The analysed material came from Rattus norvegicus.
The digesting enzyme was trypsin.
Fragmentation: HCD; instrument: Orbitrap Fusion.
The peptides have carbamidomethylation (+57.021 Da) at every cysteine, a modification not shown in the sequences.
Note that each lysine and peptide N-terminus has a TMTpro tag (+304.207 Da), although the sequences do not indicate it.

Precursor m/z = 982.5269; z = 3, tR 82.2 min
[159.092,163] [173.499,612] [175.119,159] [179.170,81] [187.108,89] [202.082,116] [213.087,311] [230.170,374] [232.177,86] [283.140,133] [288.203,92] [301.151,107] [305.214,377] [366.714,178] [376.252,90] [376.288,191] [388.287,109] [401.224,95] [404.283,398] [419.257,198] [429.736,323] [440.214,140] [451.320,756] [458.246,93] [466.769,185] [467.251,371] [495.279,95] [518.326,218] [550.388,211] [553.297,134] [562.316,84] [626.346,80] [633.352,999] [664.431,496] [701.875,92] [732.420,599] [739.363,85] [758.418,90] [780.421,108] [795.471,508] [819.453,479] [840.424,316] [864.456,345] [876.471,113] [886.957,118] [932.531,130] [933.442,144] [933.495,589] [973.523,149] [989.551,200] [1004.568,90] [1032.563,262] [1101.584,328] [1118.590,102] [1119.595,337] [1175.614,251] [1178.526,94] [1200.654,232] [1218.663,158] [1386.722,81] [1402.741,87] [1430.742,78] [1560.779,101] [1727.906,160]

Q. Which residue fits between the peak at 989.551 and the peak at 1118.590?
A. Gap 129.039: glutamate (E), residue mass 129.043.

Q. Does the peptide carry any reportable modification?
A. No, none.

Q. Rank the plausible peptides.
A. {"GGVDVSGGVSVPDINLGEGHMNVK": 0.99}

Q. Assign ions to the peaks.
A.
633.35  b4
451.32  y1
732.42  b5
933.50  b8
795.47  y4
664.43  y3
819.45  b6
305.21  whole tag
864.46  y13^2+
1119.60  b10
1101.58  b10-H2O
213.09  internal PD
1032.56  b9
1175.61  y8
1200.65  b11-H2O
518.33  b3
550.39  y2
989.55  y6
419.26  b2
466.77  y5^2+
1727.91  y13
1218.66  b11
440.21  internal PDIN
553.30  internal PDINL
932.53  y5
202.08  internal SGG
876.47  b7
301.15  internal VSGG
1118.59  y7
495.28  y6^2+
701.88  y10^2+
1004.57  a9
758.42  y11^2+
187.11  internal VS
1402.74  y10
1430.74  b13

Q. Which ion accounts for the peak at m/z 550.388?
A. Identity of m/z 550.388: y2 - the last 2 residues (VK), charge 1+.

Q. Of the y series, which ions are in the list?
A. y1, y2, y3, y4, y5, y6, y7, y8, y10, y11 and y13.

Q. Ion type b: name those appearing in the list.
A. b2, b3, b4, b5, b6, b7, b8, b9, b10, b11 and b13.